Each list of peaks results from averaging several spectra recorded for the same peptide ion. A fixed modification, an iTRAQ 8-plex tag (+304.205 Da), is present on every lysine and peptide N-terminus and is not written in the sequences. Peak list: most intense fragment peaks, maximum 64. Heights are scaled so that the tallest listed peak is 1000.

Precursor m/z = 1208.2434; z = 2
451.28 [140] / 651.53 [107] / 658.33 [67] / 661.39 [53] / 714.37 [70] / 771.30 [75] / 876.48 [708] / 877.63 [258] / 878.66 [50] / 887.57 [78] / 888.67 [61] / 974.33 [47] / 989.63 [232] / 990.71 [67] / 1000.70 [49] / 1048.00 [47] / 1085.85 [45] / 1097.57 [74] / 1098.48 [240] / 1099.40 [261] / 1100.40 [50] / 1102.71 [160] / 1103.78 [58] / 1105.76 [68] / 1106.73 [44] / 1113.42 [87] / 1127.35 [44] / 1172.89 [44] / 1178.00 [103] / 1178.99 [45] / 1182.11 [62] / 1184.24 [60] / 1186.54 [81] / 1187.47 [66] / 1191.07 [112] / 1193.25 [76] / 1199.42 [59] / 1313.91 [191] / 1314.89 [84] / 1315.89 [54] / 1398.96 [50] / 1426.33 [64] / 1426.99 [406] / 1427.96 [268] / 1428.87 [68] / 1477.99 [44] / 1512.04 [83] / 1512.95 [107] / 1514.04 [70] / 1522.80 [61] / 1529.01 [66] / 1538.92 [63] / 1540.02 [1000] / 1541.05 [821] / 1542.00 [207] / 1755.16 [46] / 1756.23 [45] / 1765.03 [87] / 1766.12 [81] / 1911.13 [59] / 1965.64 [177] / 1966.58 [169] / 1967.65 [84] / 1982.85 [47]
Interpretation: AERPELLTVILPQSLK (0.99)
Mods: only the fixed ones
Formula: C96[13C]14H191N27[15N]2O30
Matched intensity: 63%
Peak annotations: y1 at 451.28, y3 at 651.53, y5 at 876.48, y6 at 989.63, y7 at 1102.71, y11 at 1529.01, y13 at 1755.16, y14 at 1911.13, b3 at 661.39, b5 at 887.57, b6 at 1000.70, b7 at 1113.42, b9 at 1313.91, b10 at 1426.99, b11 at 1540.02, b13 at 1765.03, b11-NH3 at 1522.80, y11-NH3 or a11 at 1512.04, precursor-H2O++ at 1199.42, y5 M+1 at 877.63, y6 M+1 at 990.71, y7 M+1 at 1103.78, b9 M+1 at 1314.89, b10 M+1 at 1427.96, b11 M+1 at 1541.05, y13 M+1 at 1756.23, b13 M+1 at 1766.12

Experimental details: The origin of the sample is Arabidopsis thaliana. MS2 fragmentation method: CID. Fragment m/z values are accurate only to about 0.5.